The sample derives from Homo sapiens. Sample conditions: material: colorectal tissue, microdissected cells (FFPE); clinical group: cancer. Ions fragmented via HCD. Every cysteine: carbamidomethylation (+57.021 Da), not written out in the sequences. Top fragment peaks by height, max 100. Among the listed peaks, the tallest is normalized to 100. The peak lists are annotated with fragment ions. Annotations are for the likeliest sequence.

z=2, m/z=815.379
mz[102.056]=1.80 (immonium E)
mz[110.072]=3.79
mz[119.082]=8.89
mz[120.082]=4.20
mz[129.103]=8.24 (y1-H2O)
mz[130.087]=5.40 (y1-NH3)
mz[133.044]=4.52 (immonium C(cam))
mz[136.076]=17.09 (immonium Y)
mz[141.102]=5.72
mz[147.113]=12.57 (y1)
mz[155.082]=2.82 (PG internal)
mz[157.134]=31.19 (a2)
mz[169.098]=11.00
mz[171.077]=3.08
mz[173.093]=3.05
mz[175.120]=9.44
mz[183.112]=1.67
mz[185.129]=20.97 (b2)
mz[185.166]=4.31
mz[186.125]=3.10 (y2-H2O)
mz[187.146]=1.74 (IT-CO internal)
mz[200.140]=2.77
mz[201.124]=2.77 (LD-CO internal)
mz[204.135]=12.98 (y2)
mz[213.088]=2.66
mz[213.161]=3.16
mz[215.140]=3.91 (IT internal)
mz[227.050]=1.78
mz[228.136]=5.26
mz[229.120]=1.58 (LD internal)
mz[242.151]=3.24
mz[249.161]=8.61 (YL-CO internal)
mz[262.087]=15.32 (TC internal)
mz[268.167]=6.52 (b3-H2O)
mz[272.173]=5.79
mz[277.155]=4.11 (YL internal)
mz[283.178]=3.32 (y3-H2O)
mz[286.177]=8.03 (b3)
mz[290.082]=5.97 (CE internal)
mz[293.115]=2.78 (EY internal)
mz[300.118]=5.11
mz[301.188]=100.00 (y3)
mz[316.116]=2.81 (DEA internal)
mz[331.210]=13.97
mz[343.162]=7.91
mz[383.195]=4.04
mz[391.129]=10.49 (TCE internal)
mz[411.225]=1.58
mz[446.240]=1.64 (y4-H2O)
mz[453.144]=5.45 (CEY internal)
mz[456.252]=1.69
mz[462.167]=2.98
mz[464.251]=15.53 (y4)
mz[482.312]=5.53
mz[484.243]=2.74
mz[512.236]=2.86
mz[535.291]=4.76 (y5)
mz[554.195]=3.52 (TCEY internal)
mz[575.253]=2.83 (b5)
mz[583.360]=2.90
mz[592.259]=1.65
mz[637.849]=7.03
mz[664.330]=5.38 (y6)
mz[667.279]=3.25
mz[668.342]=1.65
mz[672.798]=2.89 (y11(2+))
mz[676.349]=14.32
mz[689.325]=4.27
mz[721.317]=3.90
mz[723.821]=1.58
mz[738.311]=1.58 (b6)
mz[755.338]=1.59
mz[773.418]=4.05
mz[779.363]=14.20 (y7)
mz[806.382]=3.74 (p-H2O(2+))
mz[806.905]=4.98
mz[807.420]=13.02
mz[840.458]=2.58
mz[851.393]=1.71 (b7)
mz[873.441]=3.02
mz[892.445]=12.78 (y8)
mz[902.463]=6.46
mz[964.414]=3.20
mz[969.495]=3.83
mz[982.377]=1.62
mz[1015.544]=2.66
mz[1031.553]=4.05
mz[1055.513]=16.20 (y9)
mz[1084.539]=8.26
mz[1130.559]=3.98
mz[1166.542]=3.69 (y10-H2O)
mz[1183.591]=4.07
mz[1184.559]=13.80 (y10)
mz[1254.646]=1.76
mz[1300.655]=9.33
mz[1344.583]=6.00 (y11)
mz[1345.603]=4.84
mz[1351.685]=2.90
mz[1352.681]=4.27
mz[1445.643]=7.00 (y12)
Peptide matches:
#1 AITCEYLDEAYPGK	99%
Molecular formula: C72H108N16O25S; Theoretical neutral mass: 1628.7392 Da; Backbone bonds with an ion: 12 of 13; Order not shown by the fragments: A1-I2